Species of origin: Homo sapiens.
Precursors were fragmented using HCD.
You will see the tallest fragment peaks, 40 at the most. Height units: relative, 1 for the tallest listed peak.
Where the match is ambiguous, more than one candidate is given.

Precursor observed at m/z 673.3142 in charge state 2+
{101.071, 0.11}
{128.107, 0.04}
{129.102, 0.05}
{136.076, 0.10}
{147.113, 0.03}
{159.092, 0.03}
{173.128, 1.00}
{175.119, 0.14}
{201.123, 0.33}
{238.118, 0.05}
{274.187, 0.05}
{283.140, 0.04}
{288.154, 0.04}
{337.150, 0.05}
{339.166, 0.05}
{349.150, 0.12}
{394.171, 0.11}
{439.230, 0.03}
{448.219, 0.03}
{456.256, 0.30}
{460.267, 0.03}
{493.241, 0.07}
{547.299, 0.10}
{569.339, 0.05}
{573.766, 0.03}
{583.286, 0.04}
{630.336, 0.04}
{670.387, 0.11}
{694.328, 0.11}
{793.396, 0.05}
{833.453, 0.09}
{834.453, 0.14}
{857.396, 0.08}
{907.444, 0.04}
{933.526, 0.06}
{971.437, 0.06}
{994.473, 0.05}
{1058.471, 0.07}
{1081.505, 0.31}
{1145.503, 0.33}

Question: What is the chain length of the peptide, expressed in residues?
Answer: It has 11 residues.

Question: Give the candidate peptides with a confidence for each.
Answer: TVSSNYM(+15.99)SWVR, probability 99%

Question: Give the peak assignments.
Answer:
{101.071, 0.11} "n/a"
{128.107, 0.04} "n/a"
{129.102, 0.05} "n/a"
{136.076, 0.10} "Y immonium"
{147.113, 0.03} "n/a"
{159.092, 0.03} "W immonium"
{173.128, 1.00} "a2"
{175.119, 0.14} "y1"
{201.123, 0.33} "b2"
{238.118, 0.05} "n/a"
{274.187, 0.05} "y2"
{283.140, 0.04} "n/a"
{288.154, 0.04} "b3"
{337.150, 0.05} "n/a"
{339.166, 0.05} "n/a"
{349.150, 0.12} "n/a"
{394.171, 0.11} "n/a"
{439.230, 0.03} "n/a"
{448.219, 0.03} "n/a"
{456.256, 0.30} "n/a"
{460.267, 0.03} "y3"
{493.241, 0.07} "n/a"
{547.299, 0.10} "y4"
{569.339, 0.05} "n/a"
{573.766, 0.03} "n/a"
{583.286, 0.04} "n/a"
{630.336, 0.04} "y5-CH4SO"
{670.387, 0.11} "n/a"
{694.328, 0.11} "y5"
{793.396, 0.05} "y6-CH4SO"
{833.453, 0.09} "n/a"
{834.453, 0.14} "n/a"
{857.396, 0.08} "y6"
{907.444, 0.04} "y7-CH4SO"
{933.526, 0.06} "n/a"
{971.437, 0.06} "y7"
{994.473, 0.05} "y8-CH4SO"
{1058.471, 0.07} "y8"
{1081.505, 0.31} "y9-CH4SO"
{1145.503, 0.33} "y9"

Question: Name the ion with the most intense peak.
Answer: m/z 173.128 is due to a2, that is, the first 2 residues (TV), charge 1+, minus CO.